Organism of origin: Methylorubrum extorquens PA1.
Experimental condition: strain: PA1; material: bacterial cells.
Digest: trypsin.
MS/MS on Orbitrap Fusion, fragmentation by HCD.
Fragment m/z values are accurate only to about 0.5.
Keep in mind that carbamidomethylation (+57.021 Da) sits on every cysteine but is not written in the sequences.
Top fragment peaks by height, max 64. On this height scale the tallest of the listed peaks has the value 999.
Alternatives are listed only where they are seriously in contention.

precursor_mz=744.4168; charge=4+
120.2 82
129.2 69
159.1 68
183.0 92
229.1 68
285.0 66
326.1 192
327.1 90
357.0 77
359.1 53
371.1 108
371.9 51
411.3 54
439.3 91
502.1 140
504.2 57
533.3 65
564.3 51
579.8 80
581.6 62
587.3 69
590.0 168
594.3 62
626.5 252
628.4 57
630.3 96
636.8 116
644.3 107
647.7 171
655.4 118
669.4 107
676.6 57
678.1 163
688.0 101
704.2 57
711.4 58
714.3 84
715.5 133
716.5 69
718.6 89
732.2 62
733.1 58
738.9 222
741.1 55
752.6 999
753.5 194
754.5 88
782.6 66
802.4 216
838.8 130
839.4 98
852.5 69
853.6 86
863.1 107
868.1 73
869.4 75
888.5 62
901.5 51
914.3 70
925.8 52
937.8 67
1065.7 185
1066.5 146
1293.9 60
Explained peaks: imm(F) (120.2); y3 (359.1); y14(3+) (502.1); y10(2+) (533.3); b5 (587.3); y11(2+) (590.0); y6 (626.5); b13(2+) (636.8); b6 (644.3); y12(2+) (647.7); y13(2+) (704.2); a7 (715.5); y14(2+) (752.6); y15(2+) (802.4); y16(2+) (852.5); y8 (853.6); y10 (1065.7); y10 iso1 (1066.5); y12 (1293.9)
Putative peptide: FRGIIGVPSADGTTVPIDLPDVKPGLPSR
Chance of being right: 99%
Close rivals: none
Molecular formula: C134H220N36O40 | Error: +3.1 ppm | Matched intensity: 45% | Backbone bonds with an ion: 12 of 28 | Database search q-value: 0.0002 | Source protein: Ribosome maturation factor RimP (rimP, A9W685) | Species: Methylorubrum extorquens | Precursor neutral mass: 2973.638 Da | Stretches of unproven order: F1-I5, V7-T13, P20-D21, V22-K23, P24-L26, P27-R29